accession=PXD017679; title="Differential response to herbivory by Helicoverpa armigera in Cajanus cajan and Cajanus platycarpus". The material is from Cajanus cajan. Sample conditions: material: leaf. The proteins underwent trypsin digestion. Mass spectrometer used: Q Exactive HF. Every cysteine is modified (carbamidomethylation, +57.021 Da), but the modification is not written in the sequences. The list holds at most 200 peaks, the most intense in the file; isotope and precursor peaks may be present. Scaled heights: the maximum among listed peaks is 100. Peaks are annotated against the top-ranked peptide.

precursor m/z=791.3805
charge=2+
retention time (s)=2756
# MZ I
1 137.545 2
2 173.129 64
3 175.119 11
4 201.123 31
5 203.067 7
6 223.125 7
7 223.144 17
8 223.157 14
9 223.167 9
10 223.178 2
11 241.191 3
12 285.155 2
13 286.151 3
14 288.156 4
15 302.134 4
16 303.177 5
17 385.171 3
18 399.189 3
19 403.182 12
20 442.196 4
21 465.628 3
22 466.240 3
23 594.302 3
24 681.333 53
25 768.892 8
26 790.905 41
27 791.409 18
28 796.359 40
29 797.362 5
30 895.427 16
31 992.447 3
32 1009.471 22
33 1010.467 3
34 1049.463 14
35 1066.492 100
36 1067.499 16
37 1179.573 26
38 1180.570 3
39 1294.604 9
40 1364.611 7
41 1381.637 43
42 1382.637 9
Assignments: {"175.119": "y1 +R", "303.177": "y2 +Q", "466.240": "y3 +Y", "594.302": "y4 +Q", "681.333": "y5 +S", "796.359": "y6 +D", "895.427": "y7 +V", "1009.471": "y8 +N", "1066.492": "y9 +G", "1179.573": "y10 +I", "1294.604": "y11 +D", "1381.637": "y12 +S", "201.123": "b2 +TV", "288.156": "b3 +S", "403.182": "b4 +D", "286.151": "y2-NH3", "992.447": "y8-NH3", "1049.463": "y9-NH3", "1364.611": "y12-NH3", "385.171": "b4-H2O", "173.129": "a2", "203.067": "int SD", "285.155": "int IGN", "302.134": "int VSD", "797.362": "y6 isotope", "1010.467": "y8 isotope", "1067.499": "y9 isotope", "1180.570": "y10 isotope", "1382.637": "y12 isotope"}
Leading candidate: TVSDIGNVDSQYQR [almost certain]
Modifications: none | Precursor error: +2.1 ppm | Bonds covered: 12 of 13 | Order not fixed by the main ion series: T1-V2